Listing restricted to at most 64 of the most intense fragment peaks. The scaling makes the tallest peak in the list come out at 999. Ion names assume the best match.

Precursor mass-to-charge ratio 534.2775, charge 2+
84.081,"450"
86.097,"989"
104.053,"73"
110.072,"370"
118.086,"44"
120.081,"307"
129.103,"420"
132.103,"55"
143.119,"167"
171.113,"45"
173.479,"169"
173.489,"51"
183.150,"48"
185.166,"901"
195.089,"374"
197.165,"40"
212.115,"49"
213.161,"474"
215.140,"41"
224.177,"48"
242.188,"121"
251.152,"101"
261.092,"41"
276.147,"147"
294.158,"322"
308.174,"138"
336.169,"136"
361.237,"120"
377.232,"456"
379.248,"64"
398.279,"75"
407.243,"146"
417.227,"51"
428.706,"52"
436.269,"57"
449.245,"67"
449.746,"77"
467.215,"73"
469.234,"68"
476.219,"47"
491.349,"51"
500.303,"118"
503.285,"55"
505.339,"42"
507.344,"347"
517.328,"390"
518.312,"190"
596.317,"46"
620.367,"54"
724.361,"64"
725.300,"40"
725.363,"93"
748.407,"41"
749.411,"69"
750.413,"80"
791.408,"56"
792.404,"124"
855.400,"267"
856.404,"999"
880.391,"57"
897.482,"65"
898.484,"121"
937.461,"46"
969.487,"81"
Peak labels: 132.103: y1, 467.215: y4, 724.361: y6, 855.400: y7, 213.161: b2, 215.140: y2-CH4SO, 185.166: a2, 476.219: internal MEKS, 84.081: imm(K-NH3), 86.097: imm(L/I), 104.053: imm(M)
Interpretation: VIMEKSTM[Oxidation]L (prob. 60%)
Measured neutral mass: 1066.540 Da

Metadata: Organism: Homo sapiens. Experimental condition: run type: fraction series; strain: SK-N-MC expressing HLA-A*02:01; material: cells; health: Ewing sarcoma; treatment: interferon gamma; dose: 100 IU/mL; time: 24 h; extract: HLA class I peptides (bb7.2 immunoprecipitation); fraction: 8. Was there a digestion step? No, the peptides were measured without protease treatment. Data were collected with HCD fragmentation on Orbitrap Fusion.